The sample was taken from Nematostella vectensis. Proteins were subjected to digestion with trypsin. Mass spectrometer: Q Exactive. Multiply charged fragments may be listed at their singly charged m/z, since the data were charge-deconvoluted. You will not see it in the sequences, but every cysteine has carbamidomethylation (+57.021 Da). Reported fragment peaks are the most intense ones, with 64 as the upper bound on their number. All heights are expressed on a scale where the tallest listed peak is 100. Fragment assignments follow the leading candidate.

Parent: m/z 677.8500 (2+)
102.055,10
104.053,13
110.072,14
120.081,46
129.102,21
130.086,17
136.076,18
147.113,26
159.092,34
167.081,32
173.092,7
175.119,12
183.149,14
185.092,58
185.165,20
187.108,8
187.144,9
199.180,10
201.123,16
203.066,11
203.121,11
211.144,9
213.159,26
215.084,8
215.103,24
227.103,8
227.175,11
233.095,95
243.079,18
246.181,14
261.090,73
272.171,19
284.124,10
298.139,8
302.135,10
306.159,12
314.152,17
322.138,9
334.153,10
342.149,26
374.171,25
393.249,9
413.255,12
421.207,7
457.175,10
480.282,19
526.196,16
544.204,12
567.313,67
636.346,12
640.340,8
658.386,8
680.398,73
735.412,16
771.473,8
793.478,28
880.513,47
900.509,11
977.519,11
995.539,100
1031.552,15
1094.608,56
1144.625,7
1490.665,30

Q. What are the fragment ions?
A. a1 (102.06), immonium M (104.05), immonium F (120.08), y1-H2O (129.10), y1-NH3 (130.09), y1 (147.11), int. VD-CO (187.11), int. LL-CO (199.18), int. SL (201.12), int. DS (203.07), int. VD (215.10), int. LL (227.18), a2 (233.10), b2-H2O (243.08), y2 (246.18), b2 (261.09), int. VDS-H2O (284.12), int. VDS (302.14), int. SSF (322.14), b3-H2O (342.15), y3 (393.25), int. SSFV (421.21), b4-H2O (457.18), y4 (480.28), b5-H2O (544.20), y5 (567.31), y6 (680.40), y7 (793.48), y8 (880.51), y9 (995.54), y10 (1094.61)

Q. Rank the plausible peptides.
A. EMVDSLLSSFVK [confident]

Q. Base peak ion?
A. The ion y9 gives the peak at m/z 995.539; it corresponds to the last 9 residues (DSLLSSFVK), charge 1+.

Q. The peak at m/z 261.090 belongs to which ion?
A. For m/z 261.090, the assignment is b2: the first 2 residues (EM), charge 1+.